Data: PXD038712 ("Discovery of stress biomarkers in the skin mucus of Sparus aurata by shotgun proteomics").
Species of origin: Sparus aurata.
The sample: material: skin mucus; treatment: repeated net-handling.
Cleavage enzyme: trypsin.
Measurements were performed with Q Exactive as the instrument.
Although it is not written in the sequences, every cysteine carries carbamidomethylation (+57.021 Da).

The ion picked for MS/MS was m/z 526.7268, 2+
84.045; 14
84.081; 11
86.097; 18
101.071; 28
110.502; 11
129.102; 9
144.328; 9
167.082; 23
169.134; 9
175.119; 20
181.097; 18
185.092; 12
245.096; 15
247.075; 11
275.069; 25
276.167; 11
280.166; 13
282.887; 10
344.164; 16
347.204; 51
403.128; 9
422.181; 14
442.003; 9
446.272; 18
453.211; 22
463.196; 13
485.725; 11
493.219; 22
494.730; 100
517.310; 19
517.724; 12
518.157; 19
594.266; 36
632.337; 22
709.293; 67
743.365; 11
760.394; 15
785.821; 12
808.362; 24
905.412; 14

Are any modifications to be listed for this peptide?
Yes (oxidation on M1).

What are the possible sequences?
M[Oxidation]PVDTACSR
Estimated probability: 0.99

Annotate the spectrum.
[(175.119, "y1"), (181.097, "b2-CH4SO"), (245.096, "b2"), (280.166, "b3-CH4SO"), (344.164, "b3"), (422.181, "y3"), (453.211, "y8++"), (493.219, "y4"), (494.730, "precursor-CH4SO++"), (517.724, "precursor-H2O++"), (594.266, "y5"), (709.293, "y6"), (808.362, "y7"), (905.412, "y8")]